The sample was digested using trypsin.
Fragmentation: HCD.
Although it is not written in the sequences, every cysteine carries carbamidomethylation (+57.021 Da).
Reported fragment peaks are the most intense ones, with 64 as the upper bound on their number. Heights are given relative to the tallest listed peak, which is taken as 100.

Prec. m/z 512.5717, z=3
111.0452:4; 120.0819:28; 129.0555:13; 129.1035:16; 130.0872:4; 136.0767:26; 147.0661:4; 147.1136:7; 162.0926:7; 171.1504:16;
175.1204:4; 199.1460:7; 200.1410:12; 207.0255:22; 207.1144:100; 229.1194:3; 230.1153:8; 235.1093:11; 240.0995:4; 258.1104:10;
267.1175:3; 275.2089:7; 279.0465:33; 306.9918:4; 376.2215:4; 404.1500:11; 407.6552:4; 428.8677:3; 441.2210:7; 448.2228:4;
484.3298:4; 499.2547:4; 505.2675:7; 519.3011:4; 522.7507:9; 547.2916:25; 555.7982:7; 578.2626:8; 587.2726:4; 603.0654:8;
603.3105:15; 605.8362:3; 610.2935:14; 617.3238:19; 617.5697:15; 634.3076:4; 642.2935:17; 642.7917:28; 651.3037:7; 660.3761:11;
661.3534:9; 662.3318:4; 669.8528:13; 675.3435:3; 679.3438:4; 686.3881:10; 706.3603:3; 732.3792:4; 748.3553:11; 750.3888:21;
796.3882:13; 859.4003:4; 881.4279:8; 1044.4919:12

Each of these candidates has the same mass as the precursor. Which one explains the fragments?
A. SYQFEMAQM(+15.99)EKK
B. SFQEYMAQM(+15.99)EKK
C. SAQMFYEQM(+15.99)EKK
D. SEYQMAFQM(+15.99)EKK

It is B, SFQEYMAQM(+15.99)EKK. b and y ions matched to peaks: 6 for A, 11 for B, 3 for C and 3 for D.

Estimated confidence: 99%
Matched peaks: 147.1136: y1 | 275.2089: y2 | 679.3438: y5 | 750.3888: y6 | 881.4279: y7 | 441.2210: y7 2+ | 1044.4919: y8 | 522.7507: y8 2+ | 587.2726: y9 2+ | 651.3037: y10 2+ | 235.1093: b2 | 129.1035: y1-H2O | 130.0872: y1-NH3 | 686.3881: y6-CH4SO | 732.3792: y6-H2O | 578.2626: y9-H2O 2+ | 642.2935: y10-H2O 2+ | 642.7917: y10-NH3 2+ | 207.1144: a2 | 230.1153: int(QE-CO) | 240.0995: int(QE-H2O) | 258.1104: int(QE) | 120.0819: Imm-F | 136.0767: Imm-Y